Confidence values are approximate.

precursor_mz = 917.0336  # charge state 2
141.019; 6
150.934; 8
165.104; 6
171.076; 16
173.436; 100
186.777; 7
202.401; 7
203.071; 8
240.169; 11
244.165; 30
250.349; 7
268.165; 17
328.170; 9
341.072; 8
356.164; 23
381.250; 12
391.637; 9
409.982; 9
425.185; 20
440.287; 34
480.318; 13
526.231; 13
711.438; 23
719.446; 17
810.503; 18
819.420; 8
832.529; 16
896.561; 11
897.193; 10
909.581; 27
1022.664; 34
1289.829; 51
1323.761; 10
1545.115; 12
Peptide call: [-17.0265]-QMLSTPGIIVVGTIPVPK (prob. 90%)
Chemical formula: C85H145N19O23S
Calculated monoisotopic mass: 1832.0481 Da
Precursor mass error: +2.5 ppm
Intensity explained: 53%
Bond coverage: 8 of 17
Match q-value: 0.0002
Protein: Cancer-related nucleoside-triphosphatase homolog (Ntpcr, Q9CQA9)
Taxon: Mus musculus
Residues the ladder does not order: Q1-L3, S4-T5, P6-I8, G12-I14, P15-V16, P17-K18
Assignments:
141.019; 6 unassigned
150.934; 8 unassigned
165.104; 6 unassigned
171.076; 16 unassigned
173.436; 100 unassigned
186.777; 7 unassigned
202.401; 7 unassigned
203.071; 8 unassigned
240.169; 11 unassigned
244.165; 30 y2
250.349; 7 unassigned
268.165; 17 PGI internal
328.170; 9 a3
341.072; 8 unassigned
356.164; 23 b3
381.250; 12 PGII internal
391.637; 9 unassigned
409.982; 9 unassigned
425.185; 20 b4-H2O
440.287; 34 y4
480.318; 13 PGIIV internal
526.231; 13 b5-H2O
711.438; 23 y7
719.446; 17 unassigned
810.503; 18 y8
819.420; 8 unassigned
832.529; 16 unassigned
896.561; 11 unassigned
897.193; 10 unassigned
909.581; 27 y9
1022.664; 34 y10
1289.829; 51 y13
1323.761; 10 unassigned
1545.115; 12 unassigned

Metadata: Sample species: Mus musculus. The sample: material: testis lysate; treatment: SLX/SLXL1 antibody immunoprecipitation. Cleaved with trypsin. The experiment used HCD for fragmentation.